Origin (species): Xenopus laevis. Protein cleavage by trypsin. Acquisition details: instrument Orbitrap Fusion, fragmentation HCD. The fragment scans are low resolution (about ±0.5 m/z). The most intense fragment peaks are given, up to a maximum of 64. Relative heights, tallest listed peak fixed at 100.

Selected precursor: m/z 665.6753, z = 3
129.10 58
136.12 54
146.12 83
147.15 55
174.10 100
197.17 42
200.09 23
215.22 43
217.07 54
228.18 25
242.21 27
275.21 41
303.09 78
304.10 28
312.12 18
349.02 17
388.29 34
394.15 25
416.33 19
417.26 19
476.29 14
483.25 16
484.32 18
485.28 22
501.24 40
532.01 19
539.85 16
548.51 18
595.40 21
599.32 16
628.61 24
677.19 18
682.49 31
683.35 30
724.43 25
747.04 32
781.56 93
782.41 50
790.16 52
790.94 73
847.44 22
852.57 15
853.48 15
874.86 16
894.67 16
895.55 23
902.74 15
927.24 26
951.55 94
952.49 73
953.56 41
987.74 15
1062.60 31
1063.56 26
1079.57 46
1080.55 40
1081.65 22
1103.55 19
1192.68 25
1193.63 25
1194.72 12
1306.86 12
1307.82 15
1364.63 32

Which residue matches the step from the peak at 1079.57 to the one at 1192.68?
Gap 113.11: leucine or isoleucine (L/I), residue mass 113.08.

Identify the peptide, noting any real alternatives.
{"[Acetyl]-MELSEGNLQGLTEYLKK": 0.99}

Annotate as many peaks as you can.
147.15  y1 +K
275.21  y2 +K
388.29  y3 +L
781.56  y6 +TEY
894.67  y7 +L
951.55  y8 +G
476.29  y8^2
1079.57  y9 +Q
1192.68  y10 +L
1306.86  y11 +N
682.49  y12^2 +G
747.04  y13^2 +E
847.44  y15^2 +LS
174.10  b1 +[Acetyl]-M
303.09  b2 +E
416.33  b3 +L
129.10  y1-H2O
485.28  b4-H2O
146.12  a1
136.12  imm Y
782.41  y6+i
952.49  y8+i
1080.55  y9+i

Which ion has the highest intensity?
The peak at m/z 174.10 is assigned to b1, which represents the first residue (M), charge 1+.

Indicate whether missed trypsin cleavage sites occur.
1, on the C-terminal side of K16.

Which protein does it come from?
Exportin-2 (cse1l, Q6GMY9), residues 1 to 17 (shared; other genes: 2).

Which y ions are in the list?
y1, y2, y3, y6, y7, y8, y9, y10, y11, y12, y13 and y15.